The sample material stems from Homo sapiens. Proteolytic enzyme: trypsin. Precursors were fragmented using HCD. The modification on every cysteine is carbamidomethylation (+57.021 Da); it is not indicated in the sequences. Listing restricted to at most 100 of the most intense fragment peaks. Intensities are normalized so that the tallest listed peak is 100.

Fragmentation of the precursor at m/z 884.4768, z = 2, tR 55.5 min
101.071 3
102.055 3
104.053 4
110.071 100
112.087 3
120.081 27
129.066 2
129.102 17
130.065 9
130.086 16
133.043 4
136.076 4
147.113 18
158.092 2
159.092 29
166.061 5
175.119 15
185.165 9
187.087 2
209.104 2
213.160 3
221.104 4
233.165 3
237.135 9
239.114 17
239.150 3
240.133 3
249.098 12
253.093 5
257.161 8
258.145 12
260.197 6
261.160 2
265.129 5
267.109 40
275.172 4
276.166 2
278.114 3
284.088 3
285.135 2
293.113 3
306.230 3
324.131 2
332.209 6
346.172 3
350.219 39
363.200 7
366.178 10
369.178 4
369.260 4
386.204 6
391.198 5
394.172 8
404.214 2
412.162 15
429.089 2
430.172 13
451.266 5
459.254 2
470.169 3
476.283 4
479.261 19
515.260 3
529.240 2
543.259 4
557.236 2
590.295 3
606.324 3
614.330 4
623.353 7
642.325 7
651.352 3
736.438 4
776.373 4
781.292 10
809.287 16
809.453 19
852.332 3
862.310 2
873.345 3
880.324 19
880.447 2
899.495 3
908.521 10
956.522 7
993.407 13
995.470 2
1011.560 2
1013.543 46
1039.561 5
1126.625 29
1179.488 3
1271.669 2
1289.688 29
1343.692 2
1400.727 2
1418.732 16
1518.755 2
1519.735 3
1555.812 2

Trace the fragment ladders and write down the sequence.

The precursor ion at m/z 884.4768 carries charge 2+, so its neutral mass is 1766.939 Da.

y ions, from the C-terminus, starting at water plus a proton (19.018):
y1 175.119: +156.101 = R
y2 276.166: +101.047 = T
y3 363.200: +87.034 = S
y4 476.283: +113.083 = L/I
y5 623.353: +147.070 = F
y6 736.438: +113.085 = L/I
y7 899.495: +163.057 = Y
y8 956.522: +57.027 = G
y9 1013.543: +57.021 = G
y10 1126.625: +113.082 = L/I
y11 1289.688: +163.063 = Y
y12 1418.732: +129.044 = E
What remains between the final y ion and the whole peptide (MH+)? 349.21 = a gap, not read here

b series read N-terminus first; origin at a proton (1.007):
b2 213.160: +212.153 = maybe L/I + V; order not shown
b3 350.219: +137.059 = H
b4 479.261: +129.042 = E
b5 642.325: +163.064 = Y

Sequence with mass gaps: {212.153}HEYLGGYLFLSTR. I and L are not distinguished.

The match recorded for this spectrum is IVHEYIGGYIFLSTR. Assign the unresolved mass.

212.153 = IV (calculated 212.152)
Peptide mass: 1766.936 Da (calculated).

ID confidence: firm, 99%
Interpreted peaks: 175.12 is y1 | 276.17 is y2 | 363.20 is y3 | 476.28 is y4 | 623.35 is y5 | 736.44 is y6 | 899.50 is y7 | 956.52 is y8 | 1013.54 is y9 | 1126.63 is y10 | 1289.69 is y11 | 1418.73 is y12 | 213.16 is b2 | 350.22 is b3 | 479.26 is b4 | 642.33 is b5 | 158.09 is y1-NH3 | 346.17 is y3-NH3 | 459.25 is y4-NH3 | 606.32 is y5-NH3 | 1271.67 is y11-H2O | 1400.73 is y12-H2O | 332.21 is b3-H2O | 185.17 is a2 | 451.27 is a4 | 614.33 is a5 | 233.17 is int. IF-CO | 237.14 is int. VH | 239.11 is int. HE-CO | 249.10 is int. HE-H2O | 261.16 is int. IF | 267.11 is int. HE | 278.11 is int. GGY | 293.11 is int. EY | 366.18 is int. VHE | 391.20 is int. YIGG | 412.16 is int. HEY-H2O | 430.17 is int. HEY | 529.24 is int. VHEY | 543.26 is int. HEYI | 102.06 is imm E | 110.07 is imm H | 112.09 is imm R-NH3 | 120.08 is imm F | 136.08 is imm Y